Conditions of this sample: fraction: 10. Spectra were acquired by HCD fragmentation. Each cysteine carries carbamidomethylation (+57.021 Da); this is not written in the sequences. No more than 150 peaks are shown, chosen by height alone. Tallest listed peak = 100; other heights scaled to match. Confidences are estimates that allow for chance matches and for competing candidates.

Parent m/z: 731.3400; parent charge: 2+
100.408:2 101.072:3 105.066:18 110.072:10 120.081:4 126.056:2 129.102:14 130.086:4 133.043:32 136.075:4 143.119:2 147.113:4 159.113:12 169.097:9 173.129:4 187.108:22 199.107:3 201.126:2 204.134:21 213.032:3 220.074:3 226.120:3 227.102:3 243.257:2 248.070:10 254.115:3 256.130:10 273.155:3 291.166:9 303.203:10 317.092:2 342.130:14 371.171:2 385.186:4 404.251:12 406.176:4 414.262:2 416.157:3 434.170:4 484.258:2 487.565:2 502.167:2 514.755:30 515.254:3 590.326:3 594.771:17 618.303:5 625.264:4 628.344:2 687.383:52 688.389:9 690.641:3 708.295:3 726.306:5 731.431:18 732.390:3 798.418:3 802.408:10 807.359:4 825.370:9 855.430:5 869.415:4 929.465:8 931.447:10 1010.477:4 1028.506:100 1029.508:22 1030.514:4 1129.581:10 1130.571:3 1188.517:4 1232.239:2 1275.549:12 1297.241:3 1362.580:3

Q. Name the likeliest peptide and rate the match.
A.
- VSSCPEDPWTVGK (99%)

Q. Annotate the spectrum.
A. {"1028.506": "y9", "687.383": "y6", "133.043": "imm C(cam)", "514.755": "y9²⁺", "1029.508": "y9 M+1", "187.108": "b2", "204.134": "y2", "594.771": "y10²⁺", "129.102": "y1-H2O", "342.130": "int PED", "404.251": "y4", "1275.549": "y11", "159.113": "a2", "931.447": "y8", "303.203": "y3", "802.408": "y7", "248.070": "int SC", "256.130": "b3-H2O", "169.097": "b2-H2O", "688.389": "y6 M+1", "726.306": "int PEDPWT", "434.170": "b4", "1188.517": "y10", "385.186": "int PWT", "1030.514": "y9 M+2", "406.176": "a4", "625.264": "int PEDPW", "147.113": "y1", "130.086": "y1-NH3", "220.074": "int SC-CO", "416.157": "b4-H2O", "1362.580": "y12", "590.326": "y5", "227.102": "int PE", "199.107": "int PE-CO", "515.254": "y9²⁺ M+1", "484.258": "int PWTV"}

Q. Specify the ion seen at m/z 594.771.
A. Ion: y10²⁺. m/z: 594.771. Corresponds to the last 10 residues (CPEDPWTVGK), charge 2+.

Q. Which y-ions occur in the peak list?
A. y1, y2, y3, y4, y5, y6, y7, y8, y9, y10, y11 and y12.

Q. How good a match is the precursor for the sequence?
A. The error is +3.3 ppm relative to the theoretical m/z of 731.3376.

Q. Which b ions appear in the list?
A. b2 and b4.